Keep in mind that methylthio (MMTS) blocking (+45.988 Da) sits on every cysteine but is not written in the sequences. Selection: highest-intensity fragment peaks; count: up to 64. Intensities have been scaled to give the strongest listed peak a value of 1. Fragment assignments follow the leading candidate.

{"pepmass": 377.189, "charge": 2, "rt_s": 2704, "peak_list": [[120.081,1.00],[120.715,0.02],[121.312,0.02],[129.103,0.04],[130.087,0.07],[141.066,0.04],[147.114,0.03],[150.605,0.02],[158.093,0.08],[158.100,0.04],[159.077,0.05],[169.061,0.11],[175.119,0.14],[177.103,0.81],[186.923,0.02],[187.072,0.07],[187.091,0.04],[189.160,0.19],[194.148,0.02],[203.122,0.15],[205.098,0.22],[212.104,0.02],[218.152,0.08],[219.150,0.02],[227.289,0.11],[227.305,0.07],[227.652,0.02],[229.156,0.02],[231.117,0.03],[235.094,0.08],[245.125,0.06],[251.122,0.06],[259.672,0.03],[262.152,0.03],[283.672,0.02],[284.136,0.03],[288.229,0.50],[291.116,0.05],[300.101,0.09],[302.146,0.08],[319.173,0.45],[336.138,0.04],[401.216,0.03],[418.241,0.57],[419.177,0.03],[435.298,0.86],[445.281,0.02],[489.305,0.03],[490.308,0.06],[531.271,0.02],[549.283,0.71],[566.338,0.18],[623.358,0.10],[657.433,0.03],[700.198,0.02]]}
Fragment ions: 120.081 is imm. F, 158.093 is y1-NH3, 175.119 is y1, 177.103 is a2, 203.122 is MV-CO internal, 205.098 is b2, 231.117 is MV internal, 245.125 is y2-NH3, 262.152 is y2, 302.146 is y3-NH3, 319.173 is y3, 336.138 is b3, 401.216 is y4-NH3, 418.241 is y4, 531.271 is y5-H2O, 549.283 is y5
Candidates:
#1 GFMVGSR [0.99]
Intensity explained: 57%
Backbone bonds with an ion: 5 of 6
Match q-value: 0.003
Observed mass: 752.363 Da
Termini: one end was not made by the enzyme
Order not shown by the fragments: G1-F2

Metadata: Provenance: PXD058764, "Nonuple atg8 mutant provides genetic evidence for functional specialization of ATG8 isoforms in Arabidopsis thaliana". Species: Arabidopsis thaliana. Digested with trypsin. MS/MS on Orbitrap Exploris 480, fragmentation by HCD.